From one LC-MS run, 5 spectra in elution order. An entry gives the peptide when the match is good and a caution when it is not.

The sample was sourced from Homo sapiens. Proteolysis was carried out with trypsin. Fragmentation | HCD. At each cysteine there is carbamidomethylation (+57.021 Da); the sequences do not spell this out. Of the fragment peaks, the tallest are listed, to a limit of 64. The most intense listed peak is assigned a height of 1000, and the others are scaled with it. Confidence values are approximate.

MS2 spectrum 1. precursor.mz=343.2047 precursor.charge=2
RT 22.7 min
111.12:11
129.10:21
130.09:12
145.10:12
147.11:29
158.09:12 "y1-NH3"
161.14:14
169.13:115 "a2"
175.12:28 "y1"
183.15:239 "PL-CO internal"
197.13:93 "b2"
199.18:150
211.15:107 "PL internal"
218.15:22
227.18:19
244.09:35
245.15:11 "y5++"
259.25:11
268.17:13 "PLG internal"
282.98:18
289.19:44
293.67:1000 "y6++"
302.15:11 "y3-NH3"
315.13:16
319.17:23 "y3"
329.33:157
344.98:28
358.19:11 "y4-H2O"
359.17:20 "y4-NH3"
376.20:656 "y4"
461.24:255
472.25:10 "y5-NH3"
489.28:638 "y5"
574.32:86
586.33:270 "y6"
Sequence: VPLGGSR
Chance of being right: 0.99
Alternative assignments: n/a
Precursor neutral mass: 684.395 Da

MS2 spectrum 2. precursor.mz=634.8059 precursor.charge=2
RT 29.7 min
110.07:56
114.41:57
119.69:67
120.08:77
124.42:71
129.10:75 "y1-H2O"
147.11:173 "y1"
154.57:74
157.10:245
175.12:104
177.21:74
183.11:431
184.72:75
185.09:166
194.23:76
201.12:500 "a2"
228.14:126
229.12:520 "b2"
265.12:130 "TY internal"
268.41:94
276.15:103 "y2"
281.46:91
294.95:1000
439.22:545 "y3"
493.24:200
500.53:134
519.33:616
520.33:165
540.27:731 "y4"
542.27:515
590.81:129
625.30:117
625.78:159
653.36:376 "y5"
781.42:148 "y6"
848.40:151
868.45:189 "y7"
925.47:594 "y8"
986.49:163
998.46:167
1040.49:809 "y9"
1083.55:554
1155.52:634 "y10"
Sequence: LN(deam)DGSQITYEK
Chance of being right: 0.99
Alternative assignments: n/a
Precursor neutral mass: 1267.597 Da

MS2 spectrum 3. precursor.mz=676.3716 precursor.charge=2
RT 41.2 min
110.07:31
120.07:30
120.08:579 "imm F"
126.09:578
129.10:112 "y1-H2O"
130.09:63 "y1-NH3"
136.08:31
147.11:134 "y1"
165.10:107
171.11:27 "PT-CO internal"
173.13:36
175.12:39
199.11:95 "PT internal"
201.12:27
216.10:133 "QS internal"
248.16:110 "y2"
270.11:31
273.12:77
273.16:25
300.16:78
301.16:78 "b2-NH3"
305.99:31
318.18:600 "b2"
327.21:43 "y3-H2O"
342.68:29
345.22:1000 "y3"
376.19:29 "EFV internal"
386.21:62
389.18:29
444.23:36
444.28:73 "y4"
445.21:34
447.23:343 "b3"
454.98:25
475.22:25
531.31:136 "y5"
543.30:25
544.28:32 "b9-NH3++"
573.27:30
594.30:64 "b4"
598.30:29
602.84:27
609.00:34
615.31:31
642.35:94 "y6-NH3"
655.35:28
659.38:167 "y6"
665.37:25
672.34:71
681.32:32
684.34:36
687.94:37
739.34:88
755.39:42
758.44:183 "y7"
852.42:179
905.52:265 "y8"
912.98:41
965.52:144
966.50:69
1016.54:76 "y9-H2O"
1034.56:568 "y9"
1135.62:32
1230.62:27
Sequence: (ac)-FKEFVQSVPTK
Chance of being right: 0.60
Alternative assignments: FK(ac)EFVQSVPTK, probability 0.35
The site of the modification is ambiguous.
Precursor neutral mass: 1350.729 Da

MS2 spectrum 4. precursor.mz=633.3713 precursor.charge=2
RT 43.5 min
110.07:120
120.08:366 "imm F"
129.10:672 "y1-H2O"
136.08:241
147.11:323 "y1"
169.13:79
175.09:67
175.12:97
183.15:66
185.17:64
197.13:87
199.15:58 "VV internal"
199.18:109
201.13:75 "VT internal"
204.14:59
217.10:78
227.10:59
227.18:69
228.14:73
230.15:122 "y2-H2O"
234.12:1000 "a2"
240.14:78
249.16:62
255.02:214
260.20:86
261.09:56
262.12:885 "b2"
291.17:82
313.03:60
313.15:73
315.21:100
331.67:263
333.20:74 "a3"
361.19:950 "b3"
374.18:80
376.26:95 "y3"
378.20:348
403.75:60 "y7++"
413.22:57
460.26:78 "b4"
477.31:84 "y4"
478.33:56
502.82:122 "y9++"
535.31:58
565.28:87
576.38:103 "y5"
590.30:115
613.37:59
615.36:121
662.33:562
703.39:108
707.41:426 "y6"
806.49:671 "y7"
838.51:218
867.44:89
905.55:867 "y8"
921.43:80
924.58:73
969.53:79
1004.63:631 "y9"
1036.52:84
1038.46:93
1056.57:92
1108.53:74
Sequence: NFVVVMVTKTK
Chance of being right: 0.99
Alternative assignments: n/a
Precursor neutral mass: 1264.728 Da

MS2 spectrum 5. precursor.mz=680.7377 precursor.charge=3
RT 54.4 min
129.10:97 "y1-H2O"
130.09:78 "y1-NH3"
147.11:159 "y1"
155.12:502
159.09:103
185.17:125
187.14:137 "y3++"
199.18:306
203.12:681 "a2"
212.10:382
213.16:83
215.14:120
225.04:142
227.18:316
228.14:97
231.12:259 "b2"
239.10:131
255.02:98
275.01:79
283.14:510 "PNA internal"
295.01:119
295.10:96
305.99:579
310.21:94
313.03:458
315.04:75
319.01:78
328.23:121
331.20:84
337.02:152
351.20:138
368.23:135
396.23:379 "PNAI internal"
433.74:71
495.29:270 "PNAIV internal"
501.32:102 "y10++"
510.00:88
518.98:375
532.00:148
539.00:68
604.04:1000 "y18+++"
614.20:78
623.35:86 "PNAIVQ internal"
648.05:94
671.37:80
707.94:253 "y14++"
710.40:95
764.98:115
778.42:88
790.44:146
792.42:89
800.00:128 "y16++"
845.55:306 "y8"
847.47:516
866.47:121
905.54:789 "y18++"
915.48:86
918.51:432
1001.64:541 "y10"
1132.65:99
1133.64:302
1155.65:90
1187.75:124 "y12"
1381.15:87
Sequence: VMPNAIVQSVGVSSGKLLIK
Chance of being right: 0.90
Alternative assignments: n/a
Precursor neutral mass: 2039.191 Da